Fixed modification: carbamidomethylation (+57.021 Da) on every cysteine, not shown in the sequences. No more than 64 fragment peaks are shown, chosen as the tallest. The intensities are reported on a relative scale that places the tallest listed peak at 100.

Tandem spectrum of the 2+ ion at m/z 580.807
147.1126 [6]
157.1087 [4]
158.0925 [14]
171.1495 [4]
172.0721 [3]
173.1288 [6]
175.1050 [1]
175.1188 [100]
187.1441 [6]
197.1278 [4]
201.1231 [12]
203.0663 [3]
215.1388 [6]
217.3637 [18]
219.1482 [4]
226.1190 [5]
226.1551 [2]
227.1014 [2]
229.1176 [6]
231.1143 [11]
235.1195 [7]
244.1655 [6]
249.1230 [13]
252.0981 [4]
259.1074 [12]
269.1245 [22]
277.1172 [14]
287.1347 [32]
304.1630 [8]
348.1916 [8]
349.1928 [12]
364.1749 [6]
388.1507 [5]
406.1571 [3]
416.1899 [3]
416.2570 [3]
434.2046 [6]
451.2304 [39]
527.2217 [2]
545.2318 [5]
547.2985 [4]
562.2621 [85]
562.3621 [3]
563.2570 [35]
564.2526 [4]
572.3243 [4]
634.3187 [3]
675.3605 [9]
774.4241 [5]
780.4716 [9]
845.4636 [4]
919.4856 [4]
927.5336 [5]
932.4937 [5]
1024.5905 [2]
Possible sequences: {"LDSAVQMAGLR": 0.99}
Calculated mass: 1159.6019 Da
Intensity explained: 27%
Bond coverage: 7 of 10
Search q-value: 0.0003
Protein match: Armadillo repeat containing X-linked 1 (ARMCX1, Q17QN5)
Protein's organism: Bos taurus
Order not fixed by the main ion series: L1-D2, A8-L10
Marked peaks:
147.1126 [6] ?
157.1087 [4] y1-H2O+
158.0925 [14] y1-NH3+
171.1495 [4] ?
172.0721 [3] ?
173.1288 [6] ?
175.1050 [1] ?
175.1188 [100] y1+
187.1441 [6] ?
197.1278 [4] ?
201.1231 [12] a2+
203.0663 [3] ?
215.1388 [6] ?
217.3637 [18] ?
219.1482 [4] ?
226.1190 [5] ?
226.1551 [2] ?
227.1014 [2] ?
229.1176 [6] b2+
231.1143 [11] ?
235.1195 [7] ?
244.1655 [6] ?
249.1230 [13] ?
252.0981 [4] ?
259.1074 [12] ?
269.1245 [22] ?
277.1172 [14] ?
287.1347 [32] ?
304.1630 [8] ?
348.1916 [8] ?
349.1928 [12] ?
364.1749 [6] ?
388.1507 [5] ?
406.1571 [3] ?
416.1899 [3] ?
416.2570 [3] y4+
434.2046 [6] ?
451.2304 [39] ?
527.2217 [2] ?
545.2318 [5] ?
547.2985 [4] y5+
562.2621 [85] ?
562.3621 [3] ?
563.2570 [35] ?
564.2526 [4] ?
572.3243 [4] ?
634.3187 [3] ?
675.3605 [9] y6+
774.4241 [5] y7+
780.4716 [9] ?
845.4636 [4] y8+
919.4856 [4] ?
927.5336 [5] ?
932.4937 [5] y9+
1024.5905 [2] ?

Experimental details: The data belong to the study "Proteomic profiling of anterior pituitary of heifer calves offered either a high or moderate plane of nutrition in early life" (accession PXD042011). Sampled organism(s): Bos taurus. Sample details: material: anterior pituitary; time: 21 weeks of age. Digestion enzyme: trypsin. Acquisition: HCD on Q Exactive HF.